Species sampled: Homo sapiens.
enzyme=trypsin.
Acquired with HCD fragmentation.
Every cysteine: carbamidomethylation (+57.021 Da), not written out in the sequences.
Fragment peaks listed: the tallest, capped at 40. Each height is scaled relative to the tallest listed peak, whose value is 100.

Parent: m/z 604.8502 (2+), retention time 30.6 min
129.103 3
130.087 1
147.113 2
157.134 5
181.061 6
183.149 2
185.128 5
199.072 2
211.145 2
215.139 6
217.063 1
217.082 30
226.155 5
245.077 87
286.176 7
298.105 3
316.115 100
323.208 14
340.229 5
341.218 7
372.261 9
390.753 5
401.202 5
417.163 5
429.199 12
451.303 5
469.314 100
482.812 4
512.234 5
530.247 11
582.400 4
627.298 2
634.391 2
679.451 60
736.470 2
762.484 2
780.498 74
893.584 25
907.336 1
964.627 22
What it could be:
1) DEAITPLPPKK [0.99]
Mods: none
Calculated mass: 1207.6812 Da
Precursor mass error: +3.8 ppm
Matched intensity: 96%
Backbone bonds with an ion: 8 of 10
Source protein: Mimecan (OGN, P20774)
Protein positions: 76-86
Measured neutral mass: 1207.686 Da
Order taken from the database: D1-E2, P9-K10
Fragment assignments:
129.103 3 y1-H2O
130.087 1 y1-NH3
147.113 2 y1
157.134 5 int AI-CO
181.061 6 ?
183.149 2 int PL-CO
185.128 5 int AI
199.072 2 ?
211.145 2 int PL
215.139 6 int IT
217.063 1 ?
217.082 30 a2
226.155 5 int PK
245.077 87 b2
286.176 7 int AIT
298.105 3 b3-H2O
316.115 100 b3
323.208 14 int PPK
340.229 5 y6 2+
341.218 7 ?
372.261 9 y3
390.753 5 y7 2+
401.202 5 a4
417.163 5 ?
429.199 12 b4
451.303 5 y4-H2O
469.314 100 y4
482.812 4 y9 2+
512.234 5 b5-H2O
530.247 11 b5
582.400 4 y5
627.298 2 b6
634.391 2 ?
679.451 60 y6
736.470 2 ?
762.484 2 y7-H2O
780.498 74 y7
893.584 25 y8
907.336 1 ?
964.627 22 y9